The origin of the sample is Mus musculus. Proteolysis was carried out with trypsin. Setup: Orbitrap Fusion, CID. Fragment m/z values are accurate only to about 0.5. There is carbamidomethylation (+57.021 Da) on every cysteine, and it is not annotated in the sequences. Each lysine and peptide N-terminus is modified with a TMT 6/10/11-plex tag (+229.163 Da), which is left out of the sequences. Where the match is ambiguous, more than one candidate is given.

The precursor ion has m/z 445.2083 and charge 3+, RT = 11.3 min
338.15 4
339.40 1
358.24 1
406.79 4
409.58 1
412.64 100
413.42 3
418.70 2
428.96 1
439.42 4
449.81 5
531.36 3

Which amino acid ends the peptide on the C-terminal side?
Arginine [R].

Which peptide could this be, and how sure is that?
1. EAERNS[+79.9663]YR (99%)

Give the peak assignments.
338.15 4 y2
339.40 1 unknown
358.24 1 unknown
406.79 4 unknown
409.58 1 unknown
412.64 100 p-H3PO4^3+
413.42 3 unknown
418.70 2 unknown
428.96 1 unknown
439.42 4 unknown
449.81 5 b6-H3PO4^2+
531.36 3 unknown

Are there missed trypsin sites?
1, namely after R4.

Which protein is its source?
Ankyrin-2 (Ank2, Q8C8R3), residues 939 to 946.

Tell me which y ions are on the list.
y2.

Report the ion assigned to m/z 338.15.
The ion y2 accounts for m/z 338.15: the last 2 residues (YR), charge 1+.